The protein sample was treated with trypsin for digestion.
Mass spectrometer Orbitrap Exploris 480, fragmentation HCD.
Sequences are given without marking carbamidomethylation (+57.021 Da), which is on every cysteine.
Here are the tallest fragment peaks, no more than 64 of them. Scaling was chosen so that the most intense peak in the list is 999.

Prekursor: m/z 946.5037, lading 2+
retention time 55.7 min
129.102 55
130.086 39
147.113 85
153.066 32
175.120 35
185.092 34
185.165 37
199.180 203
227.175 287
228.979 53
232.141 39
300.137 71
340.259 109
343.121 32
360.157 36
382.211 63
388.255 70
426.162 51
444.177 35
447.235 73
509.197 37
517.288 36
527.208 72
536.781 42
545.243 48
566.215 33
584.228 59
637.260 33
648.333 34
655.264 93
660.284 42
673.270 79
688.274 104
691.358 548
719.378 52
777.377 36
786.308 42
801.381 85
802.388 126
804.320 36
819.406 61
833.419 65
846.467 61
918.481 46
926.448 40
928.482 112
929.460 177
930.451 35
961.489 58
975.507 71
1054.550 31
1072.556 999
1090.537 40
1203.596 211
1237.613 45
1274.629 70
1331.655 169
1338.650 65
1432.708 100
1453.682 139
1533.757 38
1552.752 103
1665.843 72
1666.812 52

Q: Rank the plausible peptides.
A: IILVDTFEDERTEALK (99%)

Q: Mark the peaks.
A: b2 (227.175), a2 (199.180), y12 (1453.682), b3 (340.259), y13 (1552.752), y1 (147.113), y14 (1665.843), y14 2+ (833.419), y11 (1338.650), y7 (846.467), y8 (961.489), y1-H2O (129.102), y10 (1237.613), y9 (1090.537), y1-NH3 (130.086)

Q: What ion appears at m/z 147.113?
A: That's y1 at m/z 147.113, in other words the last residue (K), charge 1+.